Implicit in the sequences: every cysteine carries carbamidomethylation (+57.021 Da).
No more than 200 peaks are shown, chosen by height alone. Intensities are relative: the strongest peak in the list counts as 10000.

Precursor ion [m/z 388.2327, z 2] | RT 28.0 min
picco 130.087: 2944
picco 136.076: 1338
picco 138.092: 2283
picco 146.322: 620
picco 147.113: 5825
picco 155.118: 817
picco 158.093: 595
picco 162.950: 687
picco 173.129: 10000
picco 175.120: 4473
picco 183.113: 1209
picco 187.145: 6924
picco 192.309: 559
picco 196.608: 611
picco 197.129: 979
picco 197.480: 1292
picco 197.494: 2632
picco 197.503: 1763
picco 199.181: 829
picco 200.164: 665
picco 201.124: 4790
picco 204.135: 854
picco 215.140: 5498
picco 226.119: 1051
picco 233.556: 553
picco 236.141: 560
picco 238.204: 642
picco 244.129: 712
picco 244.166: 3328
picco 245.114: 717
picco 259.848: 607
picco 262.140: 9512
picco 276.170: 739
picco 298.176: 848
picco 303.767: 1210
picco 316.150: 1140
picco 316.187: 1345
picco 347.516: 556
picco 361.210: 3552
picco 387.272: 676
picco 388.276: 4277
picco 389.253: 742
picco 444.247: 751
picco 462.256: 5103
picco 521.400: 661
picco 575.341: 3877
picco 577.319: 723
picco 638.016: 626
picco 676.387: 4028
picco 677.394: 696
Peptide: VTITVDK
Confidence: weak, 50%
Could also be: VTLTVDK (weak, 50%)
I/L variants: identical fragment masses.
Neutral mass: 774.451 Da
What each peak is, taking the likeliest candidate: 130.09 [y1-17] | 147.11 [y1] | 173.13 [a2] | 183.11 [b2-18] | 187.15 [TI-28 internal] | 197.13 [TI-18 internal] | 201.12 [b2] | 215.14 [TI internal] | 244.13 [y2-18] | 245.11 [y2-17] | 262.14 [y2] | 298.18 [TIT-18 internal] | 316.15 [TVD internal] | 316.19 [TIT internal] | 361.21 [y3] | 444.25 [y4-18] | 462.26 [y4] | 575.34 [y5] | 676.39 [y6] | 677.39 [y6 iso1]

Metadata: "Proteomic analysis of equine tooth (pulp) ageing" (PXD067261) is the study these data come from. The material is from Equus caballus. The sample: material: dental pulp of cheek tooth; extract: guanidine hydrochloride extract. Enzymatic digestion was performed using trypsin. MS used: Q Exactive HF.